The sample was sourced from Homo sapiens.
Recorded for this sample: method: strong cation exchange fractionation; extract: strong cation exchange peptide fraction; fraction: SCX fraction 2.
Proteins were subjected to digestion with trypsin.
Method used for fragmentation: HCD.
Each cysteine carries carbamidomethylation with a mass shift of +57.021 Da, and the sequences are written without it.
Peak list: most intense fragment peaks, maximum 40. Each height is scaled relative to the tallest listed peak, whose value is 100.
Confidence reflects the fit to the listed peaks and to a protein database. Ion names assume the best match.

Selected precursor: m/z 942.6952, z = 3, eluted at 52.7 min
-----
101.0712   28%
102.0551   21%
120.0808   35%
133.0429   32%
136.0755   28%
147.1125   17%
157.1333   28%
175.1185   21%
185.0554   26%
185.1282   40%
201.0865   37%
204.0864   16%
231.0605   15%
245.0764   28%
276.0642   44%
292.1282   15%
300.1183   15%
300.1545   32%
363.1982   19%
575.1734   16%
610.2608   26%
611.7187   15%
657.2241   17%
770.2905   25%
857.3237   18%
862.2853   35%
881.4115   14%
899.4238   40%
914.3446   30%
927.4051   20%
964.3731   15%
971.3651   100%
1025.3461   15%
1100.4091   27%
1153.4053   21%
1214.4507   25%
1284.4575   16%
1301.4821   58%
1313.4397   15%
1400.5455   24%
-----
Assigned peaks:
175.1185: y1
363.1982: y3
610.2608: y5
770.2905: y6
857.3237: y7
914.3446: y8
971.3651: y9
1100.4091: y10
1214.4507: y11
1301.4821: y12
1400.5455: y13
276.0642: b2
575.1734: b5
862.2853: b8
1025.3461: b9
1153.4053: b10
1313.4397: b11
1284.4575: y12-NH3
133.0429: a1
292.1282: int(YQ)
300.1183: int(DPS)
101.0712: immonium Q
102.0551: immonium E
136.0755: immonium Y
Proposed sequence: CDPSDTGEYQCIVSNEGGSCSCSTR
Conf.: confident, 99%
Molecular formula: C107H168N34O48S4; Theoretical neutral mass: 2825.0633 Da; Mass error: +0.2 ppm; Matched intensity: 63%; Backbone bonds with an ion: 17 of 24; Protein: Titin (TTN, Q8WZ42); Position in protein: 5944-5968; Measured neutral mass: 2825.064 Da; Order taken from the database: C1-D2, P3-D5, T6-E8, S21-C22, S23-T24